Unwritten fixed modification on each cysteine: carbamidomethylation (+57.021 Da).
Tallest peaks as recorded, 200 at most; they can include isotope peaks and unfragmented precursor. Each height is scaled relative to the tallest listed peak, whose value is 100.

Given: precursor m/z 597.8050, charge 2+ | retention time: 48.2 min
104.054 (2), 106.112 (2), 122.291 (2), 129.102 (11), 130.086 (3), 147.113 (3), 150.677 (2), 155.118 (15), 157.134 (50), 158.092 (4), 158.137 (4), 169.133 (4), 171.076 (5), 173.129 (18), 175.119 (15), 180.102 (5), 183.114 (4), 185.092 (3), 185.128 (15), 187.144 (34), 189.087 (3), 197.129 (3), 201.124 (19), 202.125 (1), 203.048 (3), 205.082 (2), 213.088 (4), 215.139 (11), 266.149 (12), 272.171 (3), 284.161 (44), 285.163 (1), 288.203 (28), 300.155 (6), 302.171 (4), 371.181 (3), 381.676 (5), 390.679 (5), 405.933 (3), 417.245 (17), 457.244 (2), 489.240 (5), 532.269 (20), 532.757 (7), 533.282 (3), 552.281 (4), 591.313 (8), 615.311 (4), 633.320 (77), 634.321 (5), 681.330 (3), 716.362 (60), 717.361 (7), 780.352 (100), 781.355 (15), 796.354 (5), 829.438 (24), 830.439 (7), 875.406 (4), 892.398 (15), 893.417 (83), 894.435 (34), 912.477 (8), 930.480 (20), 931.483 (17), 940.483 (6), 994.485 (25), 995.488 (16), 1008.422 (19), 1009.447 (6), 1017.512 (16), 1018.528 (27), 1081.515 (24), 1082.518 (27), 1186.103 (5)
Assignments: 780.352 y6, 633.320 y5, 284.161 b3-H2O, 187.144 int TL-CO, 288.203 y2, 1082.518 y9 isotope, 994.485 y8, 829.438 y7-CH4SO, 1081.515 y9, 532.269 y4, 201.124 b2, 173.129 a2, 417.245 y3, 995.488 y8 isotope, 781.355 y6 isotope, 175.119 y1, 215.139 int TL, 830.439 y7-CH4SO isotope, 390.679 y6++, 634.321 y5 isotope, 171.076 int ST-H2O, 381.676 y6-H2O++, 302.171 b3, 158.092 y1-NH3, 183.114 b2-H2O, 615.311 y5-H2O, 197.129 int TL-H2O, 189.087 int ST, 104.054 imm(M), 202.125 b2 isotope, 285.163 b3-H2O isotope
Match: ISTLM(ox)TDELR
Confidence in the match: near certain, 99%
Lower-ranked matches: none
Elemental formula: C49H87N13O19S
Matched intensity: 52%
Bonds covered: 9 of 9
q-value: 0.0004
Species: Drosophila melanogaster
Observed mass: 1193.595 Da

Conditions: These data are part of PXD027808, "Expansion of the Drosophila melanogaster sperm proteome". Biological source: Drosophila melanogaster. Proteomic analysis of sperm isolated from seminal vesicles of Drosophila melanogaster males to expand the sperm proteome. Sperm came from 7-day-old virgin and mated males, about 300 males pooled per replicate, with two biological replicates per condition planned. Sample details: strain: w1118; material: sperm from seminal vesicles; time: 7 days old; medium: cornmeal medium. Digestion was done with trypsin. Spectra were acquired on Q Exactive.